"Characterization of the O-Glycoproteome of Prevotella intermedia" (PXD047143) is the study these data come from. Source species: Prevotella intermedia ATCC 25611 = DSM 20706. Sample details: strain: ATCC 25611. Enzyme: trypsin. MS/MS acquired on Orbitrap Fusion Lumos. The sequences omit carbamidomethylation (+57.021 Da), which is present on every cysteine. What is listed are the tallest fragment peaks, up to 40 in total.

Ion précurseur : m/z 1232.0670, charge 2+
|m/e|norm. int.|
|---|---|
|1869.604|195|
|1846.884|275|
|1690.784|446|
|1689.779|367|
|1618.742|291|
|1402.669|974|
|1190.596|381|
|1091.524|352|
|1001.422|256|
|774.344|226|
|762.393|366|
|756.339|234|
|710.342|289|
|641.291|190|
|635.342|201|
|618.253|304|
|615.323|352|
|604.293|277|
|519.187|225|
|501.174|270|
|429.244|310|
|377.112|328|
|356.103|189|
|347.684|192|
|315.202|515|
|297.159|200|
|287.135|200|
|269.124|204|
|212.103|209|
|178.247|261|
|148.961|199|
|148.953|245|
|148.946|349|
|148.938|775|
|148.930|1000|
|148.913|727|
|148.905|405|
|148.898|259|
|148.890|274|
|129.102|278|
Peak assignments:
y3	315.202
y4	429.244
y5	615.323
y6	762.393
y9	1091.524
y10	1190.596
y12	1402.669
y14	1618.742
y15	1689.779
b6	519.187
b7	618.253
b9	774.344
y1-H2O	129.102
b6-H2O	501.174
b9-CH4SO	710.342
b9-H2O	756.339
internal GM(+15.99)GD	377.112
internal PDVNSQ	641.291
y15 13C	1690.784
Ranking:
1) AAGM(+15.99)GDVGVATDPDVNSQFWNPAK | fairly confident
Modifications: oxidation on M4; Precursor error: +0.9 ppm; Share of listed intensity explained: 49%; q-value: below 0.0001; Observed mass: 2462.119 Da